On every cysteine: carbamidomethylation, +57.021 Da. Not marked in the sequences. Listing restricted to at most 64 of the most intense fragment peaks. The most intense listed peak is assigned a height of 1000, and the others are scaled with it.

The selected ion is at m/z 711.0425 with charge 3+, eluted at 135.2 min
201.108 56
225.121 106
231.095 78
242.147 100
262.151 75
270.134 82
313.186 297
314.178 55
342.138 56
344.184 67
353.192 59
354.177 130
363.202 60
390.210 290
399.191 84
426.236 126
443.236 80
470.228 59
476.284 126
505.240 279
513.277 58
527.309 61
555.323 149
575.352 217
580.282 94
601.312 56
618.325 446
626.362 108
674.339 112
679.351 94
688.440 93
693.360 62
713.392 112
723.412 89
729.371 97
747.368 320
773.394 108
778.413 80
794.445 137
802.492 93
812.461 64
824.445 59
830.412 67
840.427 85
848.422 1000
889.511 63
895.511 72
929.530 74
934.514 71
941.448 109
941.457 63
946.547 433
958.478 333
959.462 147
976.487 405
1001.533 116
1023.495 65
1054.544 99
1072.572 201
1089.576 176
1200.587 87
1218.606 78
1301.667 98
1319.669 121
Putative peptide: AIQLEASVTELQTELDQSR 99%
PTMs: none | Chemical formula: C89H151N25O35 | Share of listed intensity explained: 57% | Bonds covered: 14 of 18 | Neutral mass: 2130.106 Da | Order taken from the database: A1-Q3, L4-E5, S18-R19
Interpreted peaks: y2+ = 262.151; y3+ = 390.210; y4+ = 505.240; y5+ = 618.325; y6+ = 747.368; y7+ = 848.422; y8+ = 976.487; y9+ = 1089.576; y10+ = 1218.606; y11+ = 1319.669; b3+ = 313.186; b5+ = 555.323; b6+ = 626.362; b7+ = 713.392; b8+ = 812.461; y5-NH3+ = 601.312; y6-H2O+ = 729.371; y7-H2O+ = 830.412; y8-H2O+ = 958.478; y8-NH3+ = 959.462; y10-H2O+ = 1200.587; y11-H2O+ = 1301.667; b8-H2O+ = 794.445; b9-H2O+ = 895.511; TEL internal = 344.184

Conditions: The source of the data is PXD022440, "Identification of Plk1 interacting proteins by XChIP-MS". Source organism: Xenopus laevis. The sample: material: chromatin immunoprecipitate from sperm nuclei replicated in egg extract; extract: formaldehyde cross-linked chromatin immunoprecipitation, in-gel tryptic digest. Digestion enzyme: trypsin. These spectra were measured on TripleTOF 4600.